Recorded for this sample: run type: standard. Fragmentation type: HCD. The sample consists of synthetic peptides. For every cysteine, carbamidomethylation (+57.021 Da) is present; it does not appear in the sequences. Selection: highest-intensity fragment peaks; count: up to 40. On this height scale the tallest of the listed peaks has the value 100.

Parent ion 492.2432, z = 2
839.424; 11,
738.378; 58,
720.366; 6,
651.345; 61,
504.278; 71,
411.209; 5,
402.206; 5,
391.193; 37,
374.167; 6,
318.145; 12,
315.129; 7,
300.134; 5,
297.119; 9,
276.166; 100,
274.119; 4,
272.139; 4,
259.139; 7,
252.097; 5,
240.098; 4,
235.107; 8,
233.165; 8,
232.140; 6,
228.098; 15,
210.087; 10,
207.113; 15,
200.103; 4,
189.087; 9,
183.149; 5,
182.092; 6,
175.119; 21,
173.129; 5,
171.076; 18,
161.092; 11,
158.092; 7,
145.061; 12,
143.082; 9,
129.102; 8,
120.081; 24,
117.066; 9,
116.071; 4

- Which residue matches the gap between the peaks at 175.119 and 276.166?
  Between the peaks lies a gap of 101.047, matching threonine (T), for which the residue mass is 101.048.

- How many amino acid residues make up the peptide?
  The peptide has 9 residues.

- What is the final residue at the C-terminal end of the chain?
  That is arginine (R).

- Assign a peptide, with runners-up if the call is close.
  {"GSTSFLDTR": "99%"}

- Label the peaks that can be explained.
  175.119 = y1 | 276.166 = y2 | 391.193 = y3 | 504.278 = y4 | 651.345 = y5 | 738.378 = y6 | 839.424 = y7 | 145.061 = b2 | 158.092 = y1-NH3 | 259.139 = y2-NH3 | 374.167 = y3-NH3 | 720.366 = y6-H2O | 411.209 = y7-H2O^2+ | 228.098 = b3-H2O | 315.129 = b4-H2O | 117.066 = a2 | 161.092 = int ST-CO | 171.076 = int ST-H2O | 189.087 = int ST | 207.113 = int SF-CO | 235.107 = int SF | 120.081 = imm(F)

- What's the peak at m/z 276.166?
  m/z 276.166 is assigned as y2, that is, the last 2 residues (TR), charge 1+.

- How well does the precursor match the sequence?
  Error in ppm: -0.1 (calculated m/z 492.2433).